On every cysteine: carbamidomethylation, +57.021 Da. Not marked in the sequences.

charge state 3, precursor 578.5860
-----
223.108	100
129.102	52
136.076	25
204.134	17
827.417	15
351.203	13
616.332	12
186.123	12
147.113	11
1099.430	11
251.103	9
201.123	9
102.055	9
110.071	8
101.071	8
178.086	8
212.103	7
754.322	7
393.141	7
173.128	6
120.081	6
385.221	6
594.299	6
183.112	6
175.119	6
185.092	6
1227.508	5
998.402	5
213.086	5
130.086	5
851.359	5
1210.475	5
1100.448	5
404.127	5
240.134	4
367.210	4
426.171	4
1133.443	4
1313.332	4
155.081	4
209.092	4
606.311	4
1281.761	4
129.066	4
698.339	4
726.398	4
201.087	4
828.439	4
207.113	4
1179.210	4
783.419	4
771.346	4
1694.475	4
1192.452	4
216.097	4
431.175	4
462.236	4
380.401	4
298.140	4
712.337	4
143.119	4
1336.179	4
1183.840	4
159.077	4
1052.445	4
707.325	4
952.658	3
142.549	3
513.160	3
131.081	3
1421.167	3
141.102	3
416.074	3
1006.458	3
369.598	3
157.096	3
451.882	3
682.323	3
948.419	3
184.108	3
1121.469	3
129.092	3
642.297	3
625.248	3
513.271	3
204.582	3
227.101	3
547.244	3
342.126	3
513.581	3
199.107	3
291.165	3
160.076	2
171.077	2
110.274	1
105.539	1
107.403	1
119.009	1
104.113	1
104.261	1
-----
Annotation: 223.108 is a2 | 129.102 is y1-H2O | 136.076 is immonium Y | 204.134 is y2 | 351.203 is y3 | 186.123 is y2-H2O | 147.113 is y1 | 1099.430 is y9 | 251.103 is b2 | 102.055 is immonium E | 101.071 is immonium Q | 754.322 is y6 | 120.081 is immonium F | 385.221 is internal AGKQ | 594.299 is y5 | 1227.508 is y10 | 998.402 is y8 | 130.086 is y1-NH3 | 1210.475 is y10-NH3 | 462.236 is y4-H2O
Best match: SYAGKQTDECNEFGK
Chance of being right: 0.99
Mods: only the fixed ones; Error: -0.1 ppm; Cleavages seen: 9 of 14; Precursor neutral mass: 1732.736 Da; Residues whose order the peaks leave open: S1-Y2, A3-K5, D8-E9, N11-E12

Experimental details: Precursors were fragmented using HCD. The peptides are synthetic standards.